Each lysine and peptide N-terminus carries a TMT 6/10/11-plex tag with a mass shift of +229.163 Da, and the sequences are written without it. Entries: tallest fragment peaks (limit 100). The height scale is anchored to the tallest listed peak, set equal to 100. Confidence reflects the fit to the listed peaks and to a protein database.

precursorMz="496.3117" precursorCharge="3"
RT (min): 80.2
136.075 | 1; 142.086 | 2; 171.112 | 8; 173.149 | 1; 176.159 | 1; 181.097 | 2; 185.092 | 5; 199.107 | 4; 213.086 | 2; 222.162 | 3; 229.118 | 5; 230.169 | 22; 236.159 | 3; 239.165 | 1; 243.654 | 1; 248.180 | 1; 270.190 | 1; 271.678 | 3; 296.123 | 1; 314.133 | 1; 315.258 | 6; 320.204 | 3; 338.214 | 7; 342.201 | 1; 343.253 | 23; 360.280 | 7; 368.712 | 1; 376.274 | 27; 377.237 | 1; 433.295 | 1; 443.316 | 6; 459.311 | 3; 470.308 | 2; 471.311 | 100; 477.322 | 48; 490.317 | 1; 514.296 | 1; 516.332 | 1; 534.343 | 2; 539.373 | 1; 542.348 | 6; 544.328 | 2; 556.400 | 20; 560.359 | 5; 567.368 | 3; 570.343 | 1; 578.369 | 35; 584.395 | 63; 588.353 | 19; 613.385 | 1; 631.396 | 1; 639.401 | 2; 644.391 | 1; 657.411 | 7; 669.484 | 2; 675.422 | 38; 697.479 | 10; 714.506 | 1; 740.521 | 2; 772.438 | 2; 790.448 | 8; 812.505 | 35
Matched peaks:
y1 +K	376.274
y2 +T	477.322
y2 2+	239.165
y3 +T	578.369
y4 +P	675.422
y4 2+	338.214
y5 +D	790.448
b1 +L	343.253
b2 +Q	471.311
b3 +I	584.395
b4 +I	697.479
b5 +D	812.505
y2-H2O	459.311
y3-H2O	560.359
y4-H2O	657.411
y5-H2O	772.438
b3-NH3	567.368
a1	315.258
a2	443.316
a3	556.400
a4	669.484
int. PT-CO	171.112
int. PT-H2O	181.097
int. DP-CO	185.092
int. PT	199.107
int. DP	213.086
int. ID	229.118
int. DPT-H2O	296.123
int. DPT	314.133
int. IID	342.201
intact tag	230.169
Best candidate: LQIIDPTTK (prob. 99%)
Monoisotopic mass: 1485.9172 Da
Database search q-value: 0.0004
From protein: Eukaryotic translation initiation factor 4G1, isoform B (eIF4G1, A8DZ29)
Residues: 479-487

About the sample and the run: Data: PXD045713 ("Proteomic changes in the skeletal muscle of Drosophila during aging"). Species of origin: Drosophila melanogaster. Recorded for this sample: run type: fraction series; strain: w1118; material: thorax (skeletal muscle), male; mixed conditions: age 1 week and 8 weeks; fraction: 5. The proteins underwent trypsin digestion. These are HCD spectra acquired on Orbitrap Fusion.